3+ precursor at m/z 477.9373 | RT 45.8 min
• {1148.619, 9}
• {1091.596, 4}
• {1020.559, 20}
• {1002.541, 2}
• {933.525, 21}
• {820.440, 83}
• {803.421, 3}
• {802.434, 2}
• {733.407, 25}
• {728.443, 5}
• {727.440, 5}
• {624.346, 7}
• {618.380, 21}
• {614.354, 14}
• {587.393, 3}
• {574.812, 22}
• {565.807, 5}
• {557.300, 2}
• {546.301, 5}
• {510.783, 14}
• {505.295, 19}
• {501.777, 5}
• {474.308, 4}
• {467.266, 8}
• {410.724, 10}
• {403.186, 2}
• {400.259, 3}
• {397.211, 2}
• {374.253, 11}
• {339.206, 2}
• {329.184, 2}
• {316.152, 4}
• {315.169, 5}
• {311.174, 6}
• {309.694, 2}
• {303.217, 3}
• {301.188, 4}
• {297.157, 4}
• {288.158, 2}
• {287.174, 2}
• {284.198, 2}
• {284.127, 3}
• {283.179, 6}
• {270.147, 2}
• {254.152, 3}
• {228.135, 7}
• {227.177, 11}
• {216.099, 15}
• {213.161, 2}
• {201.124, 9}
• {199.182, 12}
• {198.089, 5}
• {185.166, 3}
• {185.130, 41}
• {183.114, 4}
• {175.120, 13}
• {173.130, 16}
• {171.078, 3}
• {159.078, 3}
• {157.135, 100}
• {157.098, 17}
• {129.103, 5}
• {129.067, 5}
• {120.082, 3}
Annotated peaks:
| m/z | ion |
|---|---|
| 175.120 | y1 +R |
| 303.217 | y2 +K |
| 374.253 | y3 +A |
| 505.295 | y4 +M |
| 618.380 | y5 +I |
| 309.694 | y5²⁺ |
| 733.407 | y6 +D |
| 820.440 | y7 +S |
| 410.724 | y7²⁺ |
| 933.525 | y8 +L |
| 467.266 | y8²⁺ |
| 1020.559 | y9 +S |
| 510.783 | y9²⁺ |
| 1091.596 | y10 +A |
| 546.301 | y10²⁺ |
| 1148.619 | y11 +G |
| 574.812 | y11²⁺ |
| 624.346 | y12²⁺ +V |
| 185.130 | b2 +AI |
| 284.198 | b3 +V |
| 802.434 | y7-H2O |
| 803.421 | y7-NH3 |
| 1002.541 | y9-H2O |
| 501.777 | y9-H2O²⁺ |
| 565.807 | y11-H2O²⁺ |
| 157.135 | a2 |
| 129.067 | int(GA) |
| 129.103 | int(VG-CO) |
| 157.098 | int(VG) |
| 159.078 | int(AS) |
| 173.130 | int(SL-CO) |
| 183.114 | int(SL-H2O) |
| 185.166 | int(IV-CO) |
| 198.089 | int(GAS-H2O) |
| 201.124 | int(SL) |
| 213.161 | int(IV) |
| 216.099 | int(GAS) |
| 228.135 | int(VGA) |
| 270.147 | int(SLS-H2O) |
| 288.158 | int(SLS) |
| 315.169 | int(VGAS) |
| 316.152 | int(LSD) |
| 329.184 | int(GASL) |
| 403.186 | int(SLSD) |
What it could be: {"AIVGASLSDIMAKR": 0.99}
Modified residues: none
Monoisotopic mass: 1430.7915 Da
Precursor error: -1.0 ppm
Explained intensity: 86%
From protein: Large ribosomal subunit protein eL24 (LOC113500785, A0A7E5WBC6)
Protein positions: 81-94
Residues the ladder does not order: A1-I2

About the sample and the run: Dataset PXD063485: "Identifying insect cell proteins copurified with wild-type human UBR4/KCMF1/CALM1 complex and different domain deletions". This one is from Trichoplusia ni. Conditions of this sample: strain: High Five cells; material: purified recombinant human UBR4/KCMF1/CALM1 complex with copurified insect proteins; extract: HisTrap affinity and size-exclusion purification. Protease for the digest: trypsin. Tandem mass spectra were obtained on Orbitrap Exploris 480 by means of HCD fragmentation.